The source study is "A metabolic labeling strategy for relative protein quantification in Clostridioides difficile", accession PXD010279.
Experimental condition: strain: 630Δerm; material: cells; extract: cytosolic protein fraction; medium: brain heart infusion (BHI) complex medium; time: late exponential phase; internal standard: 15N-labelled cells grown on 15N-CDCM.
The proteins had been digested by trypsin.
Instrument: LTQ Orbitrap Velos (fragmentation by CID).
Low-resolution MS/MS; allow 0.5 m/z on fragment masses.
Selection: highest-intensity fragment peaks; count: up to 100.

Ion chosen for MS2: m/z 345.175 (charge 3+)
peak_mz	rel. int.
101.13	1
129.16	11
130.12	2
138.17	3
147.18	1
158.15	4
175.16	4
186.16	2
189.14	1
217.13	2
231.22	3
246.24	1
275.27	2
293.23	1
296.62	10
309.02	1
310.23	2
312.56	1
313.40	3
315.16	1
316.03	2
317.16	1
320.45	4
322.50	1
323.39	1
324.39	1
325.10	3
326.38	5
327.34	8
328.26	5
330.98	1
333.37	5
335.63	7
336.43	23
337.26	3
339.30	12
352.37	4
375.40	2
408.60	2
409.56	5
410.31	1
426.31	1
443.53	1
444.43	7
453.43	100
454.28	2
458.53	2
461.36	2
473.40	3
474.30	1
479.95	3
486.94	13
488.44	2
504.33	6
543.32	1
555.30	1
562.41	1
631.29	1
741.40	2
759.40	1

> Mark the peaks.
y(2)^2+ 138.17
y(4) 461.36
y(4)^2+ 231.22
y(6)^2+ 352.37
y(8)^2+ 453.43
b(2) 129.16
b(8)-H2O 741.40
p-H2O^3+ 339.30

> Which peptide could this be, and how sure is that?
#1 GASDIEADKK, 99%

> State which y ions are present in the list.
y2, y4, y6 and y8.

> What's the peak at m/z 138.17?
At m/z 138.17: y(2)^2+, corresponding to the last 2 residues (KK), charge 2+.

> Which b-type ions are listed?
b2.